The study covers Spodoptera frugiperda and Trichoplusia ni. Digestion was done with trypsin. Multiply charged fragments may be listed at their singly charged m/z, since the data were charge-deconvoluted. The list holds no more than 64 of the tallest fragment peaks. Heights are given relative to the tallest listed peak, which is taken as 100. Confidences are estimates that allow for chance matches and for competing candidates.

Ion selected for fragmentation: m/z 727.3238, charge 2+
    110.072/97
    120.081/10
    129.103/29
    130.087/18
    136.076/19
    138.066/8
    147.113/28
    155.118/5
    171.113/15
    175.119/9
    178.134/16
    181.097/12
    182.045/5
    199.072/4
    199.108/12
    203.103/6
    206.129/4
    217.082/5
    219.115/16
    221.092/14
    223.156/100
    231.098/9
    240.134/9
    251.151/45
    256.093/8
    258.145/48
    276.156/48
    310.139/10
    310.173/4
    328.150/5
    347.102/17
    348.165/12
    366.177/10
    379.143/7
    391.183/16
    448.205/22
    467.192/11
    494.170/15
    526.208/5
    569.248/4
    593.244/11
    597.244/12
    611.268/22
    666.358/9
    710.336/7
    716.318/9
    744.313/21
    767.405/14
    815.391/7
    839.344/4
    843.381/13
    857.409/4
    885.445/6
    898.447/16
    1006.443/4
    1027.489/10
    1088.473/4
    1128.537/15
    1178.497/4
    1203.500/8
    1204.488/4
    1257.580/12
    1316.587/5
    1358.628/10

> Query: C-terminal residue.
Lysine, i.e. K.

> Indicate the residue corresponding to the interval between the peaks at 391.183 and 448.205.
Difference 57.022, in line with glycine (G) (residue mass 57.021).

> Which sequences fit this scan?
1. HIDC(cam)AFVYGN(deam)EK (0.99)

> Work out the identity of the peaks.
immonium H: 110.072
immonium F: 120.081
y1-H2O: 129.103
y1-NH3: 130.087
immonium Y: 136.076
y1: 147.113
internal-AF: 219.115
internal-YG: 221.092
a2: 223.156
b2: 251.151
y2-H2O: 258.145
y2: 276.156
internal-DC(cam)A: 347.102
b3-H2O: 348.165
b3: 366.177
internal-C(cam)AF: 379.143
y3: 391.183
y4: 448.205
internal-DC(cam)AF: 494.170
b4: 526.208
a5: 569.248
y10-H2O^2: 593.244
b5: 597.244
y5: 611.268
y6: 710.336
a6: 716.318
b6: 744.313
a7: 815.391
b7: 843.381
y7: 857.409
b8: 1006.443
y9: 1088.473
b10: 1178.497
y10: 1203.500
y11: 1316.587

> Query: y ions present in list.
y1, y2, y3, y4, y5, y6, y7, y9, y10 and y11.

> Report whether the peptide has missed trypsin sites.
It has none.

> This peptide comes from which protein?
Aldo-keto reductase family 1 member B1-like isoform X1 (LOC118278850, A0A9R0DHP9, Spodoptera frugiperda), residues 82 to 93 (shared; other genes: 1).

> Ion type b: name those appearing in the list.
b2, b3, b4, b5, b6, b7, b8 and b10.